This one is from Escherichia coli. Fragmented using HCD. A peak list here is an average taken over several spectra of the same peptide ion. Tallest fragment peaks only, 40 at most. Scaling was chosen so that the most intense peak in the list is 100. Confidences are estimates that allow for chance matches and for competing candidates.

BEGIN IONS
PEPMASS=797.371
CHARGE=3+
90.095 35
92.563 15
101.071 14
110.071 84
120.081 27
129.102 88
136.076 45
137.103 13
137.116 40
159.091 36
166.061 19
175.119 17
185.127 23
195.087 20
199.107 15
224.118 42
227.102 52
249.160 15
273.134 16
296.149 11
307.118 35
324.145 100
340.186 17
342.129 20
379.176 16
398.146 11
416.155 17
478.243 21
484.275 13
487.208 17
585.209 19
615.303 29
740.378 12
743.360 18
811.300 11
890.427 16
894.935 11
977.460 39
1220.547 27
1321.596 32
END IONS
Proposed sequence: WHYDPELKTNESFQHVTCR
P(correct): 99%
Other possibilities: none in contention
Modifications: none | Elemental formula: C106H152N30O32S | Calculated monoisotopic mass: 2389.0910 Da | Share of listed intensity explained: 62% | Cleavages seen: 12 of 18 | Protein match: Quinoprotein glucose dehydrogenase (gcd, P15877) | Protein positions: 248-266 | Taxon: Escherichia coli | Residues the ladder does not order: W1-H2, P5-K8, N10-E11, T17-C18
Identified fragments: [(175.119, "y1"), (379.176, "y3"), (478.243, "y4"), (615.303, "y5"), (743.360, "y6"), (890.427, "y7"), (977.460, "y8"), (1220.547, "y10"), (1321.596, "y11"), (894.935, "y15(2+)"), (324.145, "b2"), (487.208, "b3"), (296.149, "a2"), (199.107, "internal PE-28"), (227.102, "internal PE"), (340.186, "internal PEL"), (342.129, "internal DPE"), (416.155, "internal HYD"), (101.071, "imm Q"), (110.071, "imm H"), (120.081, "imm F"), (136.076, "imm Y"), (159.091, "imm W")]